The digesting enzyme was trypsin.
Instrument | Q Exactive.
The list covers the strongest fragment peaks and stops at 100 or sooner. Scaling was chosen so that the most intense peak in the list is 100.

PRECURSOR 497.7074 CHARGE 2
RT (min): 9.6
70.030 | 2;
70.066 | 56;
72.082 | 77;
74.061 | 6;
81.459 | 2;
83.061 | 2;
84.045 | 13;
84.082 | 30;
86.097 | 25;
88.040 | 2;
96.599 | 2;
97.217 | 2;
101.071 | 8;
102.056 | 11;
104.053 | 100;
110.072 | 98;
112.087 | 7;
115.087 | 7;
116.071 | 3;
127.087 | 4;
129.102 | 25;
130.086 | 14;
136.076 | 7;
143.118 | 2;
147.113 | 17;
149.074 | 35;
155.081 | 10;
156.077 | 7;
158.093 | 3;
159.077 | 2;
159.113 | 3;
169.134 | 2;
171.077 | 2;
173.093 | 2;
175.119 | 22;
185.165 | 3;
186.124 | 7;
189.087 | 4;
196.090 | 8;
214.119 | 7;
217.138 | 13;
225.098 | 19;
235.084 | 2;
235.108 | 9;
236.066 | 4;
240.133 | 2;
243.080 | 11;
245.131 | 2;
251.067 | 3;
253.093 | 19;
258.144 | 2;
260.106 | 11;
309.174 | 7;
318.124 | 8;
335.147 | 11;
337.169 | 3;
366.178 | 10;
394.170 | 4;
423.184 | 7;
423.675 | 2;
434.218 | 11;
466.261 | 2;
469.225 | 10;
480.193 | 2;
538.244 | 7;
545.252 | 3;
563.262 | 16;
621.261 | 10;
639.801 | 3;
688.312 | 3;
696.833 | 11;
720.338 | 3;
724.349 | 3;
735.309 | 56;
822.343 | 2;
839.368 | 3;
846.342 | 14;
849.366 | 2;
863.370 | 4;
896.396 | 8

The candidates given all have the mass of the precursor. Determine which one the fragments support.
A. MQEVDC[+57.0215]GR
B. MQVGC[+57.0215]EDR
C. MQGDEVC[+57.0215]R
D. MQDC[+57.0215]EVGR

C - MQGDEVC[+57.0215]R.

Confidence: 99%
Assigned peaks:
y1: 175.119
y2: 335.147
y3: 434.218
y4: 563.262
y6: 735.309
y7: 863.370
b2: 260.106
y1-NH3: 158.093
y2-NH3: 318.124
y4-H2O: 545.252
y7-NH3: 846.342
y7-H2O^2+: 423.184
y7-NH3^2+: 423.675
b2-NH3: 243.080
imm(V): 72.082
imm(E-H2O): 84.045
imm(D): 88.040
imm(Q): 101.071
imm(E): 102.056
imm(M): 104.053
imm(R-NH3): 112.087